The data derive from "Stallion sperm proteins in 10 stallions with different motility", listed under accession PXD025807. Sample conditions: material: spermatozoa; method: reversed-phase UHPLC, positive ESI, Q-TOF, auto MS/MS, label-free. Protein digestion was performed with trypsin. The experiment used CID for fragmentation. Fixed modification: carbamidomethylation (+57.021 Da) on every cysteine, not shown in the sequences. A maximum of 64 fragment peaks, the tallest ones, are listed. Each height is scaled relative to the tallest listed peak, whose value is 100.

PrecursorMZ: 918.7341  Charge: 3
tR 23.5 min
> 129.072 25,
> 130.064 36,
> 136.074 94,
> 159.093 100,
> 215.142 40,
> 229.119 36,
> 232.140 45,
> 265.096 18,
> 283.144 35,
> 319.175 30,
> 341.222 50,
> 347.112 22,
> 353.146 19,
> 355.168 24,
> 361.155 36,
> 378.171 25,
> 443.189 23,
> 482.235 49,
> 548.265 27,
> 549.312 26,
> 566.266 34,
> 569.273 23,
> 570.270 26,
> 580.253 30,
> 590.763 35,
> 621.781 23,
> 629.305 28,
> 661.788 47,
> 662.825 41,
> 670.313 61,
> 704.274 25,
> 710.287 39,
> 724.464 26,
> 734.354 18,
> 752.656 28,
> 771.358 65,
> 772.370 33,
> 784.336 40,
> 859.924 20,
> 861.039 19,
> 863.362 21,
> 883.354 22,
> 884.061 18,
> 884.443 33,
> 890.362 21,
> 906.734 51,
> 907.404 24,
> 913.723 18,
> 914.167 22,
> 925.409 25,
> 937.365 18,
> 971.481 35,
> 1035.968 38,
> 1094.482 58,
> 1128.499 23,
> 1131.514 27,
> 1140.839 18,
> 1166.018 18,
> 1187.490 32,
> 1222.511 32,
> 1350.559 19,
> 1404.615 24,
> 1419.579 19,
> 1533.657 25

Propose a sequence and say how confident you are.
YFDCTKDGSLYSWCSLTTSYSGR (confidence 99%)

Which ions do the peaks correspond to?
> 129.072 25 unassigned,
> 130.064 36 unassigned,
> 136.074 94 Imm-Y,
> 159.093 100 Imm-W,
> 215.142 40 unassigned,
> 229.119 36 unassigned,
> 232.140 45 y(2)+,
> 265.096 18 unassigned,
> 283.144 35 a(2)+,
> 319.175 30 y(3)+,
> 341.222 50 unassigned,
> 347.112 22 unassigned,
> 353.146 19 unassigned,
> 355.168 24 unassigned,
> 361.155 36 internal CSL,
> 378.171 25 unassigned,
> 443.189 23 unassigned,
> 482.235 49 y(4)+,
> 548.265 27 unassigned,
> 549.312 26 unassigned,
> 566.266 34 y(10)++,
> 569.273 23 y(5)+,
> 570.270 26 unassigned,
> 580.253 30 unassigned,
> 590.763 35 unassigned,
> 621.781 23 unassigned,
> 629.305 28 unassigned,
> 661.788 47 unassigned,
> 662.825 41 unassigned,
> 670.313 61 y(6)+,
> 704.274 25 unassigned,
> 710.287 39 b(12)-H2O++,
> 724.464 26 unassigned,
> 734.354 18 unassigned,
> 752.656 28 unassigned,
> 771.358 65 y(7)+,
> 772.370 33 unassigned,
> 784.336 40 y(13)++,
> 859.924 20 unassigned,
> 861.039 19 unassigned,
> 863.362 21 unassigned,
> 883.354 22 b(14)-H2O++,
> 884.061 18 unassigned,
> 884.443 33 y(8)+,
> 890.362 21 unassigned,
> 906.734 51 unassigned,
> 907.404 24 unassigned,
> 913.723 18 unassigned,
> 914.167 22 unassigned,
> 925.409 25 unassigned,
> 937.365 18 unassigned,
> 971.481 35 y(9)+,
> 1035.968 38 unassigned,
> 1094.482 58 unassigned,
> 1128.499 23 unassigned,
> 1131.514 27 y(10)+,
> 1140.839 18 unassigned,
> 1166.018 18 unassigned,
> 1187.490 32 b(10)+,
> 1222.511 32 y(21)++,
> 1350.559 19 b(11)+,
> 1404.615 24 y(12)+,
> 1419.579 19 b(12)-H2O+,
> 1533.657 25 unassigned

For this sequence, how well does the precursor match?
Theoretical m/z 918.7319; mass error +2.4 ppm.